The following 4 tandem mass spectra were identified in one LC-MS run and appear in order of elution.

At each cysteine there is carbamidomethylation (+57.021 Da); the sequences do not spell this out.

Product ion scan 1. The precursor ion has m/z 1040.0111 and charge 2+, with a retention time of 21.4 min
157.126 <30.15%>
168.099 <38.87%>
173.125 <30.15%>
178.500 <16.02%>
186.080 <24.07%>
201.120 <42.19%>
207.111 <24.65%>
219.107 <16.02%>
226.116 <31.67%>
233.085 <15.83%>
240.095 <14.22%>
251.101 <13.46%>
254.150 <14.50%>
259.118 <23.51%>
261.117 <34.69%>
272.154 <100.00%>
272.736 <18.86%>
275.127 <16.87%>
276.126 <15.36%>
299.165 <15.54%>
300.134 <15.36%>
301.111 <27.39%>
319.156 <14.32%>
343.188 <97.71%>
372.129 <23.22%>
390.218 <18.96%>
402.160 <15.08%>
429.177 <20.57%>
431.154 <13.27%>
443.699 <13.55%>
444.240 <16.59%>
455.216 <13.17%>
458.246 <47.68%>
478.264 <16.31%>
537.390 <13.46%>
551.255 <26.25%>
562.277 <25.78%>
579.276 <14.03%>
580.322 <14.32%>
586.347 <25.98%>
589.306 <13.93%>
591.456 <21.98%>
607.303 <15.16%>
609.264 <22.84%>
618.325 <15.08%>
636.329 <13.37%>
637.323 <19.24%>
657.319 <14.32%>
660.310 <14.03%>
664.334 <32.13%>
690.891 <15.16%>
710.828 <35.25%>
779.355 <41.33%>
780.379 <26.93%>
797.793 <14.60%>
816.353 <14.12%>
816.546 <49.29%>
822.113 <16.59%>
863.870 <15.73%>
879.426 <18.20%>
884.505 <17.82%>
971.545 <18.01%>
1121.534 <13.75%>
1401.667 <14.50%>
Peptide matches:
* SLAAYTAACQASGAAVKPWR 0.90
Annotated peaks: 458.25 = y3, 586.35 = y4, 884.51 = y8, 971.55 = y9, 1401.67 = y13, 201.12 = b2, 272.15 = b3, 343.19 = b4, 607.30 = b6, 657.32 = y12-17^2+, 254.15 = b3-18, 589.31 = b6-18, 660.31 = b7-18, 173.13 = a2, 299.17 = int(GAAV)

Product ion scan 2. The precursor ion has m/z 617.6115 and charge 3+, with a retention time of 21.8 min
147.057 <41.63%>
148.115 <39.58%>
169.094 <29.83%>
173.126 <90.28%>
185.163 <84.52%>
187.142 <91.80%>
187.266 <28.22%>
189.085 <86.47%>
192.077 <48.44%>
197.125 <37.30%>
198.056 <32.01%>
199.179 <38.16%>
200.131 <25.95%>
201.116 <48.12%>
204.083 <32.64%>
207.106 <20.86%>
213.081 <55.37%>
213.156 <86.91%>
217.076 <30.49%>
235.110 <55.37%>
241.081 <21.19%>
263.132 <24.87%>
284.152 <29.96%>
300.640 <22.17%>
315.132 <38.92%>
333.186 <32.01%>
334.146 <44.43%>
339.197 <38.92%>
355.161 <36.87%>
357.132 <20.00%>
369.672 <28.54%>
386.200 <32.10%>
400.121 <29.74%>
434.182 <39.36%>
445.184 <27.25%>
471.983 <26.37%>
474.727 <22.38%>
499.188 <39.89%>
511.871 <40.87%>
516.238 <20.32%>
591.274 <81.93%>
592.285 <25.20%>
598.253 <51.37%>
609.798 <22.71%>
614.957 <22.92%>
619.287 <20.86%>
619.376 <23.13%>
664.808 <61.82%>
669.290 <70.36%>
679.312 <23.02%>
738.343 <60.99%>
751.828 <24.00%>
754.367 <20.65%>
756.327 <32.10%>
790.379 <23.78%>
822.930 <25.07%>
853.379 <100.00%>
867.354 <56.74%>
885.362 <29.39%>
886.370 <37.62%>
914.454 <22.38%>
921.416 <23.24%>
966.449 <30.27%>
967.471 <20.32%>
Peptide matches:
* DHM(ox)VVASELDFGNSWK 0.95
Annotated peaks: 333.19 = y2, 591.27 = y5, 738.34 = y6, 369.67 = y6^2+, 966.45 = y8, 400.12 = b3, 499.19 = b4, 598.25 = b5, 669.29 = b6, 756.33 = b7, 885.36 = b8, 474.73 = y8-18^2+, 867.35 = b8-18, 434.18 = b8-18^2+, 445.18 = int(SELD), 592.29 = y5 isotope

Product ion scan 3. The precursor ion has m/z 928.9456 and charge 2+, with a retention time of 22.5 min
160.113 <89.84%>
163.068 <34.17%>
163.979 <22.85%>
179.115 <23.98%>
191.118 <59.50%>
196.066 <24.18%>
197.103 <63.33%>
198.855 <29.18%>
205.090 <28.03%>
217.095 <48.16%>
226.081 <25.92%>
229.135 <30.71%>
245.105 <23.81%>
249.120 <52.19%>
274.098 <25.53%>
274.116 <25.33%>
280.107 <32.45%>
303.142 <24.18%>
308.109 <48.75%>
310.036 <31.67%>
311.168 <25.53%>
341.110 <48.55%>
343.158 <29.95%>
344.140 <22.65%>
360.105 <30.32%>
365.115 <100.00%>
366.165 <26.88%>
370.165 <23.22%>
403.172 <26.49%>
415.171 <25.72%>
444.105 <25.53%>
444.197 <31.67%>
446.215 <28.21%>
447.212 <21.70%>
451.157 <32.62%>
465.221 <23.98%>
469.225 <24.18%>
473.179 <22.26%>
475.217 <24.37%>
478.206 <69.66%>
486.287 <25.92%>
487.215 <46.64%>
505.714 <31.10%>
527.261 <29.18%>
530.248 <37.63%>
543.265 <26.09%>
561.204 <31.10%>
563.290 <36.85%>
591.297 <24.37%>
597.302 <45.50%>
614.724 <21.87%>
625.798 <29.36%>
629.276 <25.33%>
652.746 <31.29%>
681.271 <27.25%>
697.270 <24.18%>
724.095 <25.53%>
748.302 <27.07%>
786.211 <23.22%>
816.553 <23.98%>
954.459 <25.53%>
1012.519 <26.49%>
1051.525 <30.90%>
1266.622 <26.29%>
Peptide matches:
* FCGLLTNPTGPLAACHK 0.90
Annotated peaks: 444.20 = y3, 954.46 = y9, 1051.53 = y10, 1266.62 = y12, 308.11 = b2, 365.12 = b3, 478.21 = b4, 591.30 = b5, 469.23 = y9-17^2+, 280.11 = a2, 563.29 = a5

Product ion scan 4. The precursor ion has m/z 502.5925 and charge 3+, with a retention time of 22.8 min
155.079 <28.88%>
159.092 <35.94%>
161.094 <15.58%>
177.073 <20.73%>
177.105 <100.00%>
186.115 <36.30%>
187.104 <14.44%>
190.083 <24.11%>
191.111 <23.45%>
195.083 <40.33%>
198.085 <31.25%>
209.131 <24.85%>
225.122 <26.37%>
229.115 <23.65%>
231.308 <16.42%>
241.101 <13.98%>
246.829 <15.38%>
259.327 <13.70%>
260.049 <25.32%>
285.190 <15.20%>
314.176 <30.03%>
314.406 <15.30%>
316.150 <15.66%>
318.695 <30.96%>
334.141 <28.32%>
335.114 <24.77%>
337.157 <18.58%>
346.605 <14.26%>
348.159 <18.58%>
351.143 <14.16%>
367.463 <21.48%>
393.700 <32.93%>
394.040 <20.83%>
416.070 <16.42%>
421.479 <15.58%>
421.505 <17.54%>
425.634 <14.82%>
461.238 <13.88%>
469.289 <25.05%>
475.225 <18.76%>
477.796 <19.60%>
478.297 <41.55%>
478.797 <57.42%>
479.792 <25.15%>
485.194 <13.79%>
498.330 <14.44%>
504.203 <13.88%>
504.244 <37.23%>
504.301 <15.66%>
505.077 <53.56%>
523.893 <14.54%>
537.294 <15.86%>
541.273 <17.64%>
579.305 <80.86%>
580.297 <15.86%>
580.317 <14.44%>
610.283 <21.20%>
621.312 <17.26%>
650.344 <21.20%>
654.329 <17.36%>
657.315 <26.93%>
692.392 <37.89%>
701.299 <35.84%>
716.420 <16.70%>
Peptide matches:
* AERPSCLLGFEVK 0.90
Annotated peaks: 579.31 = y5, 692.39 = y6, 541.27 = b5, 701.30 = b6, 351.14 = b6^2+, 580.32 = y5 isotope

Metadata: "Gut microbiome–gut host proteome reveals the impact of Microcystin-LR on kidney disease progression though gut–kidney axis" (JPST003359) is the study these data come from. Enzyme used for proteolysis: trypsin.